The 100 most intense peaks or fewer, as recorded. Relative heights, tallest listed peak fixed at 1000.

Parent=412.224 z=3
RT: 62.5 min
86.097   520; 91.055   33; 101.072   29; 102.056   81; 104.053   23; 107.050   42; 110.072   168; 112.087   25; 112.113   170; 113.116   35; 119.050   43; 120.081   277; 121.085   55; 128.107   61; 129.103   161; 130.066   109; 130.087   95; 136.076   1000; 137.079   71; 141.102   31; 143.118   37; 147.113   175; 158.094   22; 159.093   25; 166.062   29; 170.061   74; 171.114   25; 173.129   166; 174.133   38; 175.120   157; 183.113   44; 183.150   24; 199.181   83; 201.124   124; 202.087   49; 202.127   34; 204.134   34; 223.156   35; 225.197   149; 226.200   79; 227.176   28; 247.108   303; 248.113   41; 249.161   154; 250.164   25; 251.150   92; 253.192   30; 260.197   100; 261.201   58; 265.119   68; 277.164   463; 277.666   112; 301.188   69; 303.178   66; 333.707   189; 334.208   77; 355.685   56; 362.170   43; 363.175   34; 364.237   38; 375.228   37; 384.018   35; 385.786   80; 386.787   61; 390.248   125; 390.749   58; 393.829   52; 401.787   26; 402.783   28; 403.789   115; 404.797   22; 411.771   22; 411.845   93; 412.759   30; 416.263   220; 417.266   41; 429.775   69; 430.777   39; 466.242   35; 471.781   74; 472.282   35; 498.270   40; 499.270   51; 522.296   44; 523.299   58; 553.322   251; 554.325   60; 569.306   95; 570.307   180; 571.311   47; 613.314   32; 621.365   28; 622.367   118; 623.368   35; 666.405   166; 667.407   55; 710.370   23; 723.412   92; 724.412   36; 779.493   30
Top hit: EYYLLHLQR, 99%
Chemical formula: C58H87N15O15; Calculated mass: 1233.6506 Da; Explained intensity: 48%; Bond coverage: 7 of 8
Peak assignments: 175.120 y1, 303.178 y2, 416.263 y3, 553.322 y4, 277.164 y4++, 666.405 y5, 333.707 y5++, 779.493 y6, 390.248 y6++, 471.781 y7++, 158.094 y1-NH3, 102.056 a1, 265.119 a2, 199.181 int LL-CO, 223.156 int LH-CO, 227.176 int LL, 251.150 int LH, 364.237 int LLH, 86.097 immonium L/I, 101.072 immonium Q, 110.072 immonium H, 112.087 immonium R-NH3, 136.076 immonium Y, 137.079 immonium Y isotope, 277.666 y4++ isotope, 334.208 y5++ isotope, 390.749 y6++ isotope, 417.266 y3 isotope, 472.282 y7++ isotope, 554.325 y4 isotope, 667.407 y5 isotope

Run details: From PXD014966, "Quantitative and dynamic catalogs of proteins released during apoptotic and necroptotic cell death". Sample origin: Homo sapiens. Sample conditions: time: 7 h; method: label-free. Digestion enzyme: trypsin. Fragmentation = HCD.